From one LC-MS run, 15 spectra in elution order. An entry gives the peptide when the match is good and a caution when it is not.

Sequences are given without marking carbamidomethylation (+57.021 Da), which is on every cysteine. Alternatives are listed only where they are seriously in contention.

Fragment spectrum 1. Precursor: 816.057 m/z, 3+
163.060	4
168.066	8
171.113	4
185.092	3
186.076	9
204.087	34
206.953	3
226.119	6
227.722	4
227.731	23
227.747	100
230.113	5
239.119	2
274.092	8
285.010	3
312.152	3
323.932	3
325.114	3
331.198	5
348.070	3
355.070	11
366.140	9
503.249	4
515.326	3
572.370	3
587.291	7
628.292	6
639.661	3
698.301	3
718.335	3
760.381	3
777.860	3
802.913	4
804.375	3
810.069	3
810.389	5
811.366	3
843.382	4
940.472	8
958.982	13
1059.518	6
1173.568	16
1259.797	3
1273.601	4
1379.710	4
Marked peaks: y3 = 331.198, y5 = 503.249, y8 = 760.381, y12 = 1173.568, y12++ = 587.291, b2 = 230.113, b12 = 1273.601, b12-H2O++ = 628.292, b15-H2O++ = 777.860, p-H2O+++ = 810.069, p-NH3+++ = 810.389
Suggested sequence: TQEKPEGTETTAPTTNGSLGDPSK - about even

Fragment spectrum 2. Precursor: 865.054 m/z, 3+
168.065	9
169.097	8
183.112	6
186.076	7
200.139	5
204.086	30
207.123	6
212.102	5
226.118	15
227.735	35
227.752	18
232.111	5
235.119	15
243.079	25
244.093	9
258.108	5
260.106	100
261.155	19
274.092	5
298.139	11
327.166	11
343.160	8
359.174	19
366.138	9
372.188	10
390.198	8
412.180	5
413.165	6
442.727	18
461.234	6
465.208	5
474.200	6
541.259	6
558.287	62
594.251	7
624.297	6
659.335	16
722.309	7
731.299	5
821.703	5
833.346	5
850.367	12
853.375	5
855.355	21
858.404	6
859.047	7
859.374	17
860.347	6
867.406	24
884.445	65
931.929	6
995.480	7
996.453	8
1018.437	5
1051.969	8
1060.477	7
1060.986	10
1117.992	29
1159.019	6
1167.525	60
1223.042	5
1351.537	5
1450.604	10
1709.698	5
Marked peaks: y2 = 261.155, y3 = 390.198, y4 = 461.234, y5 = 558.287, y6 = 659.335, y8 = 884.445, y8++ = 442.727, y15++ = 867.406, y16++ = 931.929, y17++ = 996.453, y18++ = 1060.477, y19++ = 1117.992, y20++ = 1167.525, b2 = 260.106, b3 = 359.174, b4 = 474.200, b6 = 731.299, b7 = 860.347, b14 = 1709.698, b14++ = 855.355, b17++ = 1018.437, y3-H2O = 372.188, y5-NH3 = 541.259, y9-NH3 = 995.480, y15-H2O++ = 858.404, y18-NH3++ = 1051.969, y20-NH3++ = 1159.019, y21-NH3++ = 1223.042, b2-NH3 = 243.079, a2 = 232.111, p-H2O+++ = 859.047, p-NH3+++ = 859.374, internal PA = 169.097, internal PH-CO = 207.123, internal QP = 226.118, internal PH = 235.119, internal DQ = 244.093, internal QE = 258.108, internal PAE = 298.139, internal PQT = 327.166, internal QVD = 343.160, internal PAEN = 412.180, internal EPHT = 465.208, internal PHTEE = 594.251, internal PQTPAE = 624.297, internal PHTEEQ = 722.309, y18++ M+1 = 1060.986
Suggested sequence: MQVDQEEPHTEEQQPQTPAENK - almost certain
Calculated mass: 2592.1398 Da | Matched intensity: 80% | Bond coverage: 12 of 21 | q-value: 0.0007 | Residues the ladder does not order: M1-Q2, P8-Q14, P15-Q16, N21-K22

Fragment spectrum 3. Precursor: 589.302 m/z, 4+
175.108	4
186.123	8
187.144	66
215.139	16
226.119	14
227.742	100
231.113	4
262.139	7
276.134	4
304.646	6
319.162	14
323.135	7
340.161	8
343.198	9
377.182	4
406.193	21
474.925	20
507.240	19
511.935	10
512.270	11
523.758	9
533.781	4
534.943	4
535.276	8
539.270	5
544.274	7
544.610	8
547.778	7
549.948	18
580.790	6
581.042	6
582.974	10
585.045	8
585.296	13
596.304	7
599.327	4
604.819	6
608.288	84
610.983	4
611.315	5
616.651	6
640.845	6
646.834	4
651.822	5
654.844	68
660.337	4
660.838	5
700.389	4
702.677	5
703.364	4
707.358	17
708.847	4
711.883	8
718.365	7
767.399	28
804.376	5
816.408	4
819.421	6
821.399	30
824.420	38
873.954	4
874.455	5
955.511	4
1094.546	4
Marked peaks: y2 = 262.139, y3 = 319.162, y4 = 406.193, y5 = 507.240, y6 = 608.288, y6++ = 304.646, y7 = 707.358, y8 = 821.399, y10++ = 523.758, y13++ = 651.822, b2 = 215.139, b3 = 343.198, b8 = 955.511, b12++ = 654.844, b13++ = 703.364, b14++ = 767.399, b14+++ = 511.935, b15++ = 824.420, b15+++ = 549.948, b16++ = 873.954, b16+++ = 582.974, b17+++ = 616.651, y8-NH3 = 804.376, a2 = 187.144, p-NH3++++ = 585.045, internal QP = 226.119, internal QF = 276.134, internal PQN = 340.161, internal QFT = 377.182, b14+++ M+1 = 512.270, p-NH3++++ M+1 = 585.296, b16++ M+1 = 874.455
Suggested sequence: TLQFTAHRPAGQPQNVTTSGDK - almost certain
Calculated mass: 2353.1775 Da | Matched intensity: 67% | Bond coverage: 13 of 21 | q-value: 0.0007 | Residues the ladder does not order: T1-L2, F4-R8, A10-Q12, D21-K22

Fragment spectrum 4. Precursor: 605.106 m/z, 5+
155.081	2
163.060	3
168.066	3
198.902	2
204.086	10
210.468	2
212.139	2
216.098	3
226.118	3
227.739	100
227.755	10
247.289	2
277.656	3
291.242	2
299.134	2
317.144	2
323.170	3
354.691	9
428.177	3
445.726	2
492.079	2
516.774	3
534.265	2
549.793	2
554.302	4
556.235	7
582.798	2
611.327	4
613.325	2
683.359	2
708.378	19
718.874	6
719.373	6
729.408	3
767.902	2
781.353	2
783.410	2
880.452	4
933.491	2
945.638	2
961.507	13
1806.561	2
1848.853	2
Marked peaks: y5 = 554.302, y5++ = 277.656, y6 = 611.327, y7 = 708.378, y7++ = 354.691, y9 = 933.491, b4 = 428.177, b5 = 556.235, b8 = 781.353, internal PAG = 226.118, internal TSQ-H2O = 299.134, internal TSQ = 317.144, internal PPQ = 323.170, internal PPPQGG = 534.265
Suggested sequence: (pyro)-QTSQQPAGPPAQQRPPPQGGPPQPGPGPQR - about even

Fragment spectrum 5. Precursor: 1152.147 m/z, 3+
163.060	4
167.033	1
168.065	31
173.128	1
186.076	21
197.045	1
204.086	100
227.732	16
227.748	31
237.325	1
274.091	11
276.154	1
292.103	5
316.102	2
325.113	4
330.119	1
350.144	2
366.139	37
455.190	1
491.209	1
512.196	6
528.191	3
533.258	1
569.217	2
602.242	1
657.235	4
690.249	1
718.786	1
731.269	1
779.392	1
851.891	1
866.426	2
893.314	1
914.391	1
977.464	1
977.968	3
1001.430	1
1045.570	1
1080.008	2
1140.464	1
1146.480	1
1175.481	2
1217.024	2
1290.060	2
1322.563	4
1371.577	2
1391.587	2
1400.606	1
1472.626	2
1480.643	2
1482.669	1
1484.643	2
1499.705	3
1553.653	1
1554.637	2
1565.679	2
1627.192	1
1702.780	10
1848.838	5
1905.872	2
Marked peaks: y2 = 276.154, y4 = 533.258, y7 = 914.391, y8 = 1001.430, y10 = 1175.481, y11 = 1322.563, y14 = 1565.679, b6 = 491.209, p-NH3+++ = 1146.480
Suggested sequence: TSGSGTPSGSSADSSTSSSSSSSGVFSSSYAM(ox)EQEK - about even

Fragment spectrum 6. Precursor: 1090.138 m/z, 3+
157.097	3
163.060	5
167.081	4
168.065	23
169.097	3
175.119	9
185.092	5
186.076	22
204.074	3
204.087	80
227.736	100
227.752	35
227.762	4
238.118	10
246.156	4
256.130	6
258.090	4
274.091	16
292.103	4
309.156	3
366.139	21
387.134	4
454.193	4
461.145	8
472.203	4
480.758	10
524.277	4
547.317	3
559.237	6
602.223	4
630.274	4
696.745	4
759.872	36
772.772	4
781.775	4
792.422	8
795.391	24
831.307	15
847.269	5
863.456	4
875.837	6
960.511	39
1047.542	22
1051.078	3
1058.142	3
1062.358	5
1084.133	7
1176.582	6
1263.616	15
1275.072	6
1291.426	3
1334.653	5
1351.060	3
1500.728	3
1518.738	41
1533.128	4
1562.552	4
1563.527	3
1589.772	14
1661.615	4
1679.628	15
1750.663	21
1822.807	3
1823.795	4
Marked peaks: y1 = 175.119, y2 = 246.156, y5 = 547.317, y8 = 792.422, y9 = 863.456, y10 = 960.511, y10++ = 480.758, y11 = 1047.542, y11++ = 524.277, y12 = 1176.582, y13 = 1263.616, y14 = 1334.653, y16 = 1518.738, y16++ = 759.872, y17 = 1589.772, y17++ = 795.391, b5 = 461.145, b8 = 847.269, b11 = 1062.358, b14 = 1291.426, b18 = 1679.628, b19 = 1750.663, y16-H2O = 1500.728, b17-H2O = 1562.552, b18-H2O = 1661.615, p-H2O+++ = 1084.133, internal PS-CO = 157.097, internal PS-H2O = 167.081, internal AP = 169.097, internal PS = 185.092, internal APS-H2O = 238.118, internal APS = 256.130, internal CP = 258.090, internal PCE = 387.134, internal PSASE = 472.203, internal PSASES = 559.237, internal PCESGA = 602.223
Suggested sequence: GEGGCPCESGAGGDTSTVAPSASESPAGSTSTLAR - highly likely
Calculated mass: 3267.3892 Da | Matched intensity: 49% | Bond coverage: 16 of 34 | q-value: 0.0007 | Residues the ladder does not order: G1-C5, P6-E8, S9-A11, G12-D14, T15-V18, P20-S21, G28-T30, S31-L33

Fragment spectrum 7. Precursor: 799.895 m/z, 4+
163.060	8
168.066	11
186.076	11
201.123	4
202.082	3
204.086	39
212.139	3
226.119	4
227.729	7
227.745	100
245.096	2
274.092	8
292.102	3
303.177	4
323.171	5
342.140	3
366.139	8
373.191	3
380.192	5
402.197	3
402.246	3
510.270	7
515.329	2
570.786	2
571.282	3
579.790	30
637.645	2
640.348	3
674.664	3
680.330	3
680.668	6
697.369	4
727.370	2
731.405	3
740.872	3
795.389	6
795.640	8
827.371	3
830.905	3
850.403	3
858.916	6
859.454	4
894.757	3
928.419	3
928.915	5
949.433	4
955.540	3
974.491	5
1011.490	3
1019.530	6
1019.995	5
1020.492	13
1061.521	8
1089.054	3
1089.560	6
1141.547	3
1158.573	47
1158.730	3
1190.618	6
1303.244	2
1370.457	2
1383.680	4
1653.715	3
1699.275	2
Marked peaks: y2 = 303.177, y3 = 402.246, y4 = 515.329, y6 = 731.405, y7 = 859.454, y8 = 974.491, y9 = 1061.521, y10 = 1158.573, y10++ = 579.790, y12 = 1383.680, y13++ = 740.872, y20++ = 1089.054, b2 = 201.123, b4 = 402.197, b19++ = 858.916, b22++ = 1019.995, y10-NH3 = 1141.547, y10-H2O++ = 570.786, y10-NH3++ = 571.282, b19-NH3++ = 850.403, b22-NH3++ = 1011.490, p-H2O++++ = 795.389, p-NH3++++ = 795.640, internal GAP = 226.119, internal PPQ = 323.171, internal PM(ox)K = 373.191, internal GPPQ = 380.192, internal PM(ox)KPAV = 640.348, y20++ M+1 = 1089.560
Suggested sequence: ISNSASSSGTGAPM(ox)KPAVGPPQPSDQDTLVQR - highly likely
Calculated mass: 3195.5466 Da | Matched intensity: 39% | Bond coverage: 13 of 31 | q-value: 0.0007 | Residues the ladder does not order: I1-S2, N3-S4, A5-A12, P13-G19, P21-Q22, D27-T28, Q31-R32

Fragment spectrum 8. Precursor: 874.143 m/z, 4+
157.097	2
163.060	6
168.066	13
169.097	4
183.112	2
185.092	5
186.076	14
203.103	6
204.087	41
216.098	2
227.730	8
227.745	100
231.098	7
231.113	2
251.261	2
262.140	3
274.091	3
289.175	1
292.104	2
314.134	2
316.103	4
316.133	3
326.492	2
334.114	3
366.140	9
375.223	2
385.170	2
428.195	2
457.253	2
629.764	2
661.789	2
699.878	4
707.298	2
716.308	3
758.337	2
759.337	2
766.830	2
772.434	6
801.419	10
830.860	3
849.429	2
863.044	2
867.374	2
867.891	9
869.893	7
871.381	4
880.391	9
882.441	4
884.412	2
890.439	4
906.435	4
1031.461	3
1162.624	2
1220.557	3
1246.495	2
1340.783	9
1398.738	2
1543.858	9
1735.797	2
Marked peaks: y2 = 262.140, y3 = 375.223, y8 = 890.439, y11 = 1220.557, y16++ = 867.891, b2 = 231.098, b13++ = 716.308, b14++ = 766.830, b15++ = 830.860, b16++ = 880.391, b3-H2O = 314.134, b4-H2O = 385.170, b13-H2O++ = 707.298, b16-H2O++ = 871.381, a2 = 203.103, p-NH3++++ = 869.893
Suggested sequence: TETAPETHAYDSQTQVPAM(ox)QADSQGAQQMLDK - highly likely; else TETAPETHAYDSQTQVPAMQADSQGAQQM(ox)LDK - less likely
Same sequence; the site is what is uncertain.
Calculated mass: 3492.5409 Da | Matched intensity: 18% | Bond coverage: 9 of 31 | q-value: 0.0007 | Residues the ladder does not order: T1-E2, T3-Q13, P17-A21, D22-Q24, G25-M29, D31-K32

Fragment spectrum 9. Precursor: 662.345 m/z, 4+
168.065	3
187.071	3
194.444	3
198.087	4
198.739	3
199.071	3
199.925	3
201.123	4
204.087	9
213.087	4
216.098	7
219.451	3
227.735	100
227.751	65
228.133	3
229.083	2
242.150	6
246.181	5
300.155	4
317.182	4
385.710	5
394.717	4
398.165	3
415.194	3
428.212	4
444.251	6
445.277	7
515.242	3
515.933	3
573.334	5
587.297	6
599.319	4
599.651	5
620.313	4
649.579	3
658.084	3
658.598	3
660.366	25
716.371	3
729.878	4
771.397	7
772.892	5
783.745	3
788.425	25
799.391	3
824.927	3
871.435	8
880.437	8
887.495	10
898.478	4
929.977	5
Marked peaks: y2 = 246.181, y4 = 445.277, y5 = 573.334, y6 = 660.366, y7 = 788.425, y7++ = 394.717, y8 = 887.495, y8++ = 444.251, b2 = 187.071, b3 = 300.155, b4 = 428.212, b5 = 515.242, b15++ = 772.892, b17++ = 880.437, b18++ = 929.977, y7-NH3 = 771.397, y7-H2O++ = 385.710, b17-H2O++ = 871.435, p-NH3++++ = 658.084, internal QSQA = 415.194
Suggested sequence: ADIQSSSTTKPDILSSQVQSQAQVK - highly likely
Calculated mass: 2645.3508 Da | Matched intensity: 34% | Bond coverage: 11 of 24 | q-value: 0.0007 | Residues the ladder does not order: A1-D2, S6-S15, S16-Q17, A22-Q23, V24-K25

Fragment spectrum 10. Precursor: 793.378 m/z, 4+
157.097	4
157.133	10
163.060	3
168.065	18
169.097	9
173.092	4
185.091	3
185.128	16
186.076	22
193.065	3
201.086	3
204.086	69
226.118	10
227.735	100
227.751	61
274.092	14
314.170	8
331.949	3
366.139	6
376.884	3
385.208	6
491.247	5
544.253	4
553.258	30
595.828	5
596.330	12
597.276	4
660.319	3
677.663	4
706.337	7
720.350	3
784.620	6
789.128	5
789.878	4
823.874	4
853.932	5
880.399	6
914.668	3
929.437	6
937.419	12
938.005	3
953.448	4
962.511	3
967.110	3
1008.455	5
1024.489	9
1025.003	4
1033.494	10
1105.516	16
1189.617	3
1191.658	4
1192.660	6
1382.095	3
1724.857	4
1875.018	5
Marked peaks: y4 = 491.247, y6 = 706.337, y8 = 880.399, y9 = 937.419, y10 = 1008.455, y11 = 1105.516, y11++ = 553.258, y28+++ = 929.437, b2 = 185.128, b3 = 314.170, b4 = 385.208, b21++ = 1033.494, y11-H2O++ = 544.253, b21-H2O++ = 1024.489, a2 = 157.133, p-NH3++++ = 789.128, internal PAG = 226.118
Suggested sequence: LAEAPSCSVSISHVGPIADSSPAGSSSQSQEK - highly likely
Calculated mass: 3169.4834 Da | Matched intensity: 28% | Bond coverage: 9 of 31 | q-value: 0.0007 | Residues the ladder does not order: L1-A2, P5-S21, S27-Q28, S29-K32

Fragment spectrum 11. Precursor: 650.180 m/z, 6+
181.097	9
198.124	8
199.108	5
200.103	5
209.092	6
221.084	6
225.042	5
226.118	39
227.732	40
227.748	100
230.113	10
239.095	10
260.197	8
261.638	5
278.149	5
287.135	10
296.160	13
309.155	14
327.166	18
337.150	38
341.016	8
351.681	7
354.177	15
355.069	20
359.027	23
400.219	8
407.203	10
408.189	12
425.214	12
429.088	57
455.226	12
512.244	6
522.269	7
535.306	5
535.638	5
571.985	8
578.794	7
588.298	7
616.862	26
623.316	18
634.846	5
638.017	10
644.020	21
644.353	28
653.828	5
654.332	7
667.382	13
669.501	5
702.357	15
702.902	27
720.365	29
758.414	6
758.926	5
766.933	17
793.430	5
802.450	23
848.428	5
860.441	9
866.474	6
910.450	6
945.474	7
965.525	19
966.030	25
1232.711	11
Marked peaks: y2 = 260.197, y10 = 1232.711, y10++ = 616.862, y11++ = 667.382, y12++ = 702.902, y13++ = 766.933, y14++ = 802.450, y14+++ = 535.306, y15++ = 866.474, y17++ = 965.525, y17+++ = 644.020, b2 = 226.118, b3 = 354.177, b4 = 425.214, b5 = 522.269, b7 = 720.365, b9 = 945.474, y13-NH3++ = 758.414, b2-NH3 = 209.092, b3-NH3 = 337.150, b4-H2O = 407.203, b4-NH3 = 408.189, b7-H2O = 702.357, a2 = 198.124, internal PT-H2O = 181.097, internal PT = 199.108, internal QA = 200.103, internal QT = 230.113, internal PPT-H2O = 278.149, internal TQG = 287.135, internal PPT = 296.160, internal TPQ-H2O = 309.155, internal TPQ = 327.166, internal TQGL = 400.219, internal TPQQ = 455.226, internal PQTQG = 512.244, internal PQQTPA = 623.316, y14+++ M+1 = 535.638, y17+++ M+1 = 644.353, y17++ M+1 = 966.030
Suggested sequence: QPQAPPTPQQTPAPQTQGLPTQAQATPQHQQQLLLK - highly likely
Calculated mass: 3895.0340 Da | Matched intensity: 61% | Bond coverage: 14 of 35 | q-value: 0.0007 | Residues the ladder does not order: Q1-P2, P6-T7, P8-Q9, Q10-L19, P20-T21, P27-L34, L35-K36

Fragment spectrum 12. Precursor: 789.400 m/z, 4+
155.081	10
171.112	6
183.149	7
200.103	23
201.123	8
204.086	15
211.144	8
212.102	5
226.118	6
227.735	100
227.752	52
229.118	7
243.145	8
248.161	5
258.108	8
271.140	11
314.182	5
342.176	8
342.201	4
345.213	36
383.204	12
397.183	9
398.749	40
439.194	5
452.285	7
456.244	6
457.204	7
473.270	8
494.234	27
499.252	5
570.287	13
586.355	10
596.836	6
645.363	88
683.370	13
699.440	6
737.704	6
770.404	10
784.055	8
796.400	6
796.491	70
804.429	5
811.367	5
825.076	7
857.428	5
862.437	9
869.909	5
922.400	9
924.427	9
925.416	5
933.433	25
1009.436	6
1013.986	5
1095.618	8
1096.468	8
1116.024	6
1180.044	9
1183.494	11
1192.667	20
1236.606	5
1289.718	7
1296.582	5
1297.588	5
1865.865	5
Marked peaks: y2 = 248.161, y3 = 345.213, y4 = 473.270, y5 = 586.355, y6 = 699.440, y7 = 796.491, y7++ = 398.749, y11 = 1095.618, y12 = 1192.667, y12++ = 596.836, y13 = 1289.718, y13++ = 645.363, y22+++ = 737.704, y25++ = 1236.606, y26+++ = 862.437, b3 = 200.103, b4 = 271.140, b5 = 342.176, b6 = 457.204, b7 = 570.287, b8 = 683.370, b9 = 770.404, b10 = 857.428, b20 = 1865.865, b20++ = 933.433, b25++ = 1116.024, b26++ = 1180.044, y4-NH3 = 456.244, b6-H2O = 439.194, b20-H2O++ = 924.427, a4 = 243.145, a5 = 314.182, internal PG = 155.081, internal PL-CO = 183.149, internal LS = 201.123, internal PL = 211.144, internal PGG = 212.102, internal QP = 226.118, internal DL = 229.118, internal AAD = 258.108, internal DLL = 342.201, internal PGGGQ = 397.183, internal QPLL = 452.285, internal PPGGGQ = 494.234
Suggested sequence: GAAAADLLSSSPESQHGGTQPPGGGQPLLQPTK - almost certain
Calculated mass: 3153.5691 Da | Matched intensity: 68% | Bond coverage: 19 of 32 | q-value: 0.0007 | Residues the ladder does not order: G1-A3, P12-Q20, T32-K33

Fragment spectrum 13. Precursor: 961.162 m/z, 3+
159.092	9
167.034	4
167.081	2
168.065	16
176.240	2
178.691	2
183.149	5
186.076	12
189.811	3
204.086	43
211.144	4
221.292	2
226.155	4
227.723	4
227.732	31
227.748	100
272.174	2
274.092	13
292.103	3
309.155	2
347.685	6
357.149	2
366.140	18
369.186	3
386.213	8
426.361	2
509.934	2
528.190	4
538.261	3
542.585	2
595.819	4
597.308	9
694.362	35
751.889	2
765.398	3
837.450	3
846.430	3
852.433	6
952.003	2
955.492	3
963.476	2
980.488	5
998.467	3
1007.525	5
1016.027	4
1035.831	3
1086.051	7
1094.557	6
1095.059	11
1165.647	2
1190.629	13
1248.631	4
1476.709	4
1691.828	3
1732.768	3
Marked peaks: y3 = 386.213, y5 = 597.308, y6 = 694.362, y6++ = 347.685, y7 = 765.398, y8 = 852.433, y9 = 980.488, y11 = 1190.629, y11++ = 595.819, y14 = 1476.709, b4 = 357.149, b10 = 1007.525, b16 = 1691.828, b16++ = 846.430, b21++ = 1094.557, b24++ = 1248.631, y3-NH3 = 369.186, b14-NH3++ = 751.889, b21-NH3++ = 1086.051, p-NH3+++ = 955.492, internal PPN = 309.155, imm. W = 159.092, b21++ M+1 = 1095.059
Suggested sequence: ANGNPKPTVQWLVNGDPLQSAPPNPNR - highly likely
Calculated mass: 2880.4631 Da | Matched intensity: 33% | Bond coverage: 10 of 26 | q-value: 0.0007 | Residues the ladder does not order: A1-N4, P5-Q10, W11-V13, N14-D16, P17-L18, P23-N24, P25-R27

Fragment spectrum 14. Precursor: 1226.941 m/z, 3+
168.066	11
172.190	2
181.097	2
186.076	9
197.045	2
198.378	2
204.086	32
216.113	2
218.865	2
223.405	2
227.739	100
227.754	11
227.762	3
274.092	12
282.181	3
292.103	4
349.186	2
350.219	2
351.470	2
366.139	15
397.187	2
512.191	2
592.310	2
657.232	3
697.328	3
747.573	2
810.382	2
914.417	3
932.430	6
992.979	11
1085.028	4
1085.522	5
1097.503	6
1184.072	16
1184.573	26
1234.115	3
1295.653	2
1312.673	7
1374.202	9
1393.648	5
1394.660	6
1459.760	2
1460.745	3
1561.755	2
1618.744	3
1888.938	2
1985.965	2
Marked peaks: y10 = 1097.503, y14 = 1393.648, y14++ = 697.328, y21++ = 992.979, y23++ = 1085.028, y25++ = 1184.072, y29++ = 1374.202, b10 = 932.430, b14 = 1312.673, b10-H2O = 914.417, b14-NH3 = 1295.653, internal PIA = 282.181, y23++ M+1 = 1085.522, y25++ M+1 = 1184.573, y14 M+1 = 1394.660
Suggested sequence: ENSGSSSIGIPIAVPTPSPPTAGPAPGAAPGSQYGTMTR - about even

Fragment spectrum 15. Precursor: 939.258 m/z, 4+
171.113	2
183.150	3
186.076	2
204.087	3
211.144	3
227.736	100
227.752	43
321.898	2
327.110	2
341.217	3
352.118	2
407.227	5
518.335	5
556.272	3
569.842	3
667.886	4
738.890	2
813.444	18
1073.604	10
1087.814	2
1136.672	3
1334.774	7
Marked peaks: y9 = 813.444, y9++ = 407.227, y12 = 1136.672, y14 = 1334.774, y14++ = 667.886, b6 = 556.272, b11 = 1073.604, internal PPPLL = 518.335
Suggested sequence: ASPATQPPPLLPPSNPGPDATVVGSAPTPLLPPSATAAAK - about even

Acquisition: Digest: trypsin. Fragmentation mode: HCD.